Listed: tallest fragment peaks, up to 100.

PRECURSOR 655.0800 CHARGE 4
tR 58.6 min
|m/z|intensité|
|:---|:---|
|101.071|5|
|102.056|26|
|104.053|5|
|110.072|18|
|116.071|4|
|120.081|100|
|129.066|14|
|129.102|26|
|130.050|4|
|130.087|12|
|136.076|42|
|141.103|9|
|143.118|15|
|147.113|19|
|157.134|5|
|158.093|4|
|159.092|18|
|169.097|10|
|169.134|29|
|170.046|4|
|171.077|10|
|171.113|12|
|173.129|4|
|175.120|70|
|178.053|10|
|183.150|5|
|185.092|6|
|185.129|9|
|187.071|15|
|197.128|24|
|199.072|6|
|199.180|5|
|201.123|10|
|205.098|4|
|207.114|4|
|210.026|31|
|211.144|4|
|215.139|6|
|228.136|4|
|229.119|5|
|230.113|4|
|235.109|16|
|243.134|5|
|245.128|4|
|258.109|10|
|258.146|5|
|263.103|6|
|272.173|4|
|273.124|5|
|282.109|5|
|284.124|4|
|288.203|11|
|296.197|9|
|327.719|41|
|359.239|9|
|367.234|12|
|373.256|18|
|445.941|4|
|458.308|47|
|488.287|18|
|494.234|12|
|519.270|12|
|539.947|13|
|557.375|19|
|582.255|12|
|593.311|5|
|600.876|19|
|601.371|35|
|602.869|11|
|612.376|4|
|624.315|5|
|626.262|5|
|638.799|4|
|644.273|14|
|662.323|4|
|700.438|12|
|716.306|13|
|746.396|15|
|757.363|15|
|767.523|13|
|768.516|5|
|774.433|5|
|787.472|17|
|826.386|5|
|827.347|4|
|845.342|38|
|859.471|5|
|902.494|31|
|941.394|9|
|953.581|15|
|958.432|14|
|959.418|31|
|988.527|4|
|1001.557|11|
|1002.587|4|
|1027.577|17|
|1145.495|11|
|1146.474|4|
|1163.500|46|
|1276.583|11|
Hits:
* (+42.01)-TFSHELSDFGLESTAGEIPVVAIR - 90%
Modified residues: acetylation on the N-terminus
Chemical formula: C117H181N29O39
Calculated mass: 2616.3071 Da
Bond coverage: 13 of 23
Neutral mass: 2616.291 Da
Order not fixed by the main ion series: T1-E5, S7-D8, F9-G10, E12-A15, G16-E17
Identified fragments: F immonium at 120.081, y1 at 175.120, y4 at 458.308, b10 at 1163.500, y6(2+) at 327.719, b8 at 959.418, E immonium at 102.056, y5 at 557.375, H immonium at 110.072, y9 at 953.581, b6 at 757.363, b5 at 644.273, y7 at 767.523, b10(2+) at 582.255, internal PVVA at 367.234, b10-H2O at 1145.495, y2 at 288.203, b11 at 1276.583, internal AGE at 258.109, b8-H2O at 941.394, y3 at 359.239, internal PVV at 296.197, b5-H2O at 626.262, b2-H2O at 273.124, b7-H2O at 826.386, a1 at 116.071, y1-NH3 at 158.093, b11(2+) at 638.799, internal TAG at 230.113

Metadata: Sampled organism(s): Homo sapiens. Protease used: trypsin. Fragmentation was done with HCD.